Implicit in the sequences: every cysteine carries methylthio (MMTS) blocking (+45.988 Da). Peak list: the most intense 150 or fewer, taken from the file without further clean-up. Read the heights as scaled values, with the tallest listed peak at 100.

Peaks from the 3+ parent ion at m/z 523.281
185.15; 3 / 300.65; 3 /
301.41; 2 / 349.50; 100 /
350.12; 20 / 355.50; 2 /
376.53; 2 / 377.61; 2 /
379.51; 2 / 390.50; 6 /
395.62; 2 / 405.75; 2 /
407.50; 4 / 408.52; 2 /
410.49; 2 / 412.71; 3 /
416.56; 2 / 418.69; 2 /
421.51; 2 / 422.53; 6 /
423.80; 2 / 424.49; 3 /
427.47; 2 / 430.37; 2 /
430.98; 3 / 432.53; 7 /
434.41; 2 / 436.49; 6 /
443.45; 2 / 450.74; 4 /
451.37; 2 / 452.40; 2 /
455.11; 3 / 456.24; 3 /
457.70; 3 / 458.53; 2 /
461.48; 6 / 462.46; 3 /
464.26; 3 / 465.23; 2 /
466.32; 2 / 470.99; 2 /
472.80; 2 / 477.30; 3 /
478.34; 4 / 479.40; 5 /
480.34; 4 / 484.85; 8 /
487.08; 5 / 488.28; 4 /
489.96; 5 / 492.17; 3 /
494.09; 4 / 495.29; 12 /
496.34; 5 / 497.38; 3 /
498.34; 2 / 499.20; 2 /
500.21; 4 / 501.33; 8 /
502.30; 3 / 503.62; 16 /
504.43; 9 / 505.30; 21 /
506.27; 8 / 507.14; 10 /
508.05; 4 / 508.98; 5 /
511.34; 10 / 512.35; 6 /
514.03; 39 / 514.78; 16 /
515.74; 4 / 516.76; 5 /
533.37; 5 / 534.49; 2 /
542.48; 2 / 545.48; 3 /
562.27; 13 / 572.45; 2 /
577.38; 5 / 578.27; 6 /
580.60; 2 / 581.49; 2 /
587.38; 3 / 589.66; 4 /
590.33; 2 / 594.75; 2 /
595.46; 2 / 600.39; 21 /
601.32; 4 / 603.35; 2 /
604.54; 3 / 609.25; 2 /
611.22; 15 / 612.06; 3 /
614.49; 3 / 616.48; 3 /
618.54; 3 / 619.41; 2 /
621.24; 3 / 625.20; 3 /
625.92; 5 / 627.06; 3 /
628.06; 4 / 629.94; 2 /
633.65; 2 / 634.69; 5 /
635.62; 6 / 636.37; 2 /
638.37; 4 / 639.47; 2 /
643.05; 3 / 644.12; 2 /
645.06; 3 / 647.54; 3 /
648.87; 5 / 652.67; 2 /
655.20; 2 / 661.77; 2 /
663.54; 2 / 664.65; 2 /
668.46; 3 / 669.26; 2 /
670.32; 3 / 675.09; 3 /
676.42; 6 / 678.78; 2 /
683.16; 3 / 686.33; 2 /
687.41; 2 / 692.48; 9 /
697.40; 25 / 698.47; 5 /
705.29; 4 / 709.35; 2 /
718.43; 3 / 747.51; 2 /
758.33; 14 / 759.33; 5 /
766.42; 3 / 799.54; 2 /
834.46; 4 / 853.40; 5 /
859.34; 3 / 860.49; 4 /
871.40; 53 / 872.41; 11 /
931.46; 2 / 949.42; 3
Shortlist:
1. ALELDTDIPPLGGTR (0.99)
Modified residues: none
Chemical formula: C68H114N18O24
Theoretical neutral mass: 1566.8253 Da
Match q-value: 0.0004
Protein: Peroxiredoxin-5 (BEMITA_LOCUS13945, A0A9P0AQ96)
Organism: Bemisia tabaci
Peak annotations: y6 (600.39); y7++ (349.50); y10++ (514.03); y13++ (692.48); b2 (185.15); b7 (758.33); b8 (871.40); y11-H2O++ (562.27); y7 or b14++ (697.40); y6 isotope (601.32); b7 isotope (759.33); b8 isotope (872.41)

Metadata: The biological material was derived from Bemisia tabaci. Sample conditions: material: whole adult insects; medium: cotton seedlings. Proteolytic enzyme: trypsin. Instrument of acquisition: LTQ Orbitrap Velos. Fragment masses are of low resolution, good to about 0.5 m/z.